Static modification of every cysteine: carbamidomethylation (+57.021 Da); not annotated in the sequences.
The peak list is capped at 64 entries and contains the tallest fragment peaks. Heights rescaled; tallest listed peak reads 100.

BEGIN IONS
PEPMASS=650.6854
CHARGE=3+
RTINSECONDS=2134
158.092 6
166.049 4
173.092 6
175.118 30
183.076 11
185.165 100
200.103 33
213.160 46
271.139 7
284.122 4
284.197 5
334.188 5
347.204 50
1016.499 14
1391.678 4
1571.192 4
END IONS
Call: VIAQATPPRPTTSPADATR, 0.90
PTMs: none
Elemental formula: C83H140N26O28
Calculated monoisotopic mass: 1949.0330 Da
Error: +0.7 ppm
Matched intensity: 91%
Cleavages seen: 5 of 18
Precursor neutral mass: 1949.034 Da
Annotation: 158.092 (y1-NH3), 173.092 (internal AT), 175.118 (y1), 185.165 (a2), 200.103 (internal AQ), 213.160 (b2), 271.139 (internal AQA), 284.122 (internal PAD), 284.197 (b3), 347.204 (y3), 1016.499 (y10)

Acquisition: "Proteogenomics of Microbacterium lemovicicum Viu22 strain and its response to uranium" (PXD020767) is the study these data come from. This sample is of Microbacterium sp. LEw-1055 origin. Conditions of this sample: strain: Viu22. Proteins were digested with trypsin. Analysis was carried out on Q Exactive HF.